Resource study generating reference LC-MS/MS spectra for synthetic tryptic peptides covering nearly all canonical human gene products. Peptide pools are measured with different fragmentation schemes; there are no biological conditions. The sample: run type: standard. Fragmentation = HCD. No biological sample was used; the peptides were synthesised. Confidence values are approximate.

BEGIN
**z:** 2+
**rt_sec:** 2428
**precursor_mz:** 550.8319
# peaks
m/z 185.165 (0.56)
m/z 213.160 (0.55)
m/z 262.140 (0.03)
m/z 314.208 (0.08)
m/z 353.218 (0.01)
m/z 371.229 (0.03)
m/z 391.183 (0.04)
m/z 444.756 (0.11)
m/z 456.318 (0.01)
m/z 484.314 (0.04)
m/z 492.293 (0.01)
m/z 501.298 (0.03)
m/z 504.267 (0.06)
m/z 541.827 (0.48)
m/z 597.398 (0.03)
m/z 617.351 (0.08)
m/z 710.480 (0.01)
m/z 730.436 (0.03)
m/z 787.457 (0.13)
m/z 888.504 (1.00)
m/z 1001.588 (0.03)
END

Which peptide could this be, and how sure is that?
VLTGLLIEDK
Estimated probability: 99%

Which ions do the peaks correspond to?
185.165 (a2) | 213.160 (b2) | 262.140 (y2) | 314.208 (b3) | 353.218 (b4-H2O) | 371.229 (b4) | 391.183 (y3) | 444.756 (y8 2+) | 456.318 (a5) | 484.314 (b5) | 492.293 (y9-H2O 2+) | 501.298 (y9 2+) | 504.267 (y4) | 541.827 (p-H2O 2+) | 597.398 (b6) | 617.351 (y5) | 710.480 (b7) | 730.436 (y6) | 787.457 (y7) | 888.504 (y8) | 1001.588 (y9)